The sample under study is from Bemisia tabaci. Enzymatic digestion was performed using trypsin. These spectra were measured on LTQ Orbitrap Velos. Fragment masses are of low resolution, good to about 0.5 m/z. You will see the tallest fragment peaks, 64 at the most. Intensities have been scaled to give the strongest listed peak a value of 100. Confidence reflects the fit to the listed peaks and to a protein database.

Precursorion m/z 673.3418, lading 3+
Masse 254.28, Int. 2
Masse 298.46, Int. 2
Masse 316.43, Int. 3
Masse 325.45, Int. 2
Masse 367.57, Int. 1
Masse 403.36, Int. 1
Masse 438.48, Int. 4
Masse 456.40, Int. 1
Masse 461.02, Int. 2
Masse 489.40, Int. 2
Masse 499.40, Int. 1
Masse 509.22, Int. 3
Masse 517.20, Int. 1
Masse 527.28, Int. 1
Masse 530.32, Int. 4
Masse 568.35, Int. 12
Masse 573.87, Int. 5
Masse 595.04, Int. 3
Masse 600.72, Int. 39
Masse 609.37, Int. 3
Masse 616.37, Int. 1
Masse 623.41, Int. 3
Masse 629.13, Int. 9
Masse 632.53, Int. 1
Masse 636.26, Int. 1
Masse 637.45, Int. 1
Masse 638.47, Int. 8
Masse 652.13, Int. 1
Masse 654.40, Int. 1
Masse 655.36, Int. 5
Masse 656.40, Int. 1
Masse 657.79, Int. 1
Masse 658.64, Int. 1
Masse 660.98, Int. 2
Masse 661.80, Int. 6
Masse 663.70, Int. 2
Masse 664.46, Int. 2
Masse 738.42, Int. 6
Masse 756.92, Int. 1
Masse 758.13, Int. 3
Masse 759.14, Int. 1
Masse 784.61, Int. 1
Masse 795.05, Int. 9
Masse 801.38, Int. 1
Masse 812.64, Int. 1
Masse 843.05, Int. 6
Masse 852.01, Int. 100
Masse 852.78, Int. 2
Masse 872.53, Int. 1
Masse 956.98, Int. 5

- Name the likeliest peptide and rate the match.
  RRETFDDLIAEELNPLS
Posterior probability: 99%

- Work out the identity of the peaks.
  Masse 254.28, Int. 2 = ?
Masse 298.46, Int. 2 = ?
Masse 316.43, Int. 3 = ?
Masse 325.45, Int. 2 = ?
Masse 367.57, Int. 1 = ?
Masse 403.36, Int. 1 = ?
Masse 438.48, Int. 4 = ?
Masse 456.40, Int. 1 = ?
Masse 461.02, Int. 2 = ?
Masse 489.40, Int. 2 = ?
Masse 499.40, Int. 1 = ?
Masse 509.22, Int. 3 = ?
Masse 517.20, Int. 1 = ?
Masse 527.28, Int. 1 = ?
Masse 530.32, Int. 4 = ?
Masse 568.35, Int. 12 = b14 3+
Masse 573.87, Int. 5 = b9 2+
Masse 595.04, Int. 3 = ?
Masse 600.72, Int. 39 = b15 3+ or b10-H2O 2+
Masse 609.37, Int. 3 = b10 2+
Masse 616.37, Int. 1 = ?
Masse 623.41, Int. 3 = ?
Masse 629.13, Int. 9 = ?
Masse 632.53, Int. 1 = ?
Masse 636.26, Int. 1 = ?
Masse 637.45, Int. 1 = ?
Masse 638.47, Int. 8 = ?
Masse 652.13, Int. 1 = ?
Masse 654.40, Int. 1 = ?
Masse 655.36, Int. 5 = y6-NH3
Masse 656.40, Int. 1 = y6-NH3 iso1
Masse 657.79, Int. 1 = ?
Masse 658.64, Int. 1 = ?
Masse 660.98, Int. 2 = ?
Masse 661.80, Int. 6 = ?
Masse 663.70, Int. 2 = ?
Masse 664.46, Int. 2 = ?
Masse 738.42, Int. 6 = b12 2+
Masse 756.92, Int. 1 = ?
Masse 758.13, Int. 3 = ?
Masse 759.14, Int. 1 = ?
Masse 784.61, Int. 1 = ?
Masse 795.05, Int. 9 = b13 2+
Masse 801.38, Int. 1 = ?
Masse 812.64, Int. 1 = ?
Masse 843.05, Int. 6 = b14-H2O 2+
Masse 852.01, Int. 100 = b14 2+
Masse 852.78, Int. 2 = ?
Masse 872.53, Int. 1 = ?
Masse 956.98, Int. 5 = b16 2+

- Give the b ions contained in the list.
  b9, b10, b12, b13, b14 and b16.

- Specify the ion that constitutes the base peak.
  The signal at m/z 852.01 is annotated b14 2+: the first 14 residues (RRETFDDLIAEELN), charge 2+.

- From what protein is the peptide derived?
  Diaminopimelate decarboxylase (BEMITA_LOCUS2008, A0A9N9ZZA0), residues 421 to 437.

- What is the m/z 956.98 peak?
  m/z 956.98 represents b16 2+, namely the first 16 residues (RRETFDDLIAEELNPL), charge 2+.